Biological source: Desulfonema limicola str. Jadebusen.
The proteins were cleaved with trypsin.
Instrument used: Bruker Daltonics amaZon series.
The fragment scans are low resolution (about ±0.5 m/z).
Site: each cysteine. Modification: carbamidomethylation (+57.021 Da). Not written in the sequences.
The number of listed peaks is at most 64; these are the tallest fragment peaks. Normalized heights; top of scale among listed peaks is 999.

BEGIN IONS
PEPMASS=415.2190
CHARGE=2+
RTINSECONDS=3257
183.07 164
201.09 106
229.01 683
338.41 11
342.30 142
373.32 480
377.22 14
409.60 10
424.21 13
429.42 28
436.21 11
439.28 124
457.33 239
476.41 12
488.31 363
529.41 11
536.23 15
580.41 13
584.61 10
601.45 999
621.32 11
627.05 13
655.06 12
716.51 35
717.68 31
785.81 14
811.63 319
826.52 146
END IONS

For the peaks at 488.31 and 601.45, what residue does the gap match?
The observed gap, 113.14, agrees with the residue mass of leucine or isoleucine (L/I), 113.08.

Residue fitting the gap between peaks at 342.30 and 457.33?
Subtraction gives 115.03, which matches the residue mass of aspartate (D) (115.03).

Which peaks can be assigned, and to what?
373.32 is y3; 488.31 is y4; 601.45 is y5; 716.51 is y6; 342.30 is b3; 457.33 is b4; 439.28 is b4-H2O; 201.09 is a2; 429.42 is a4

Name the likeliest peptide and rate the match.
LDIDPTR - very high, 99%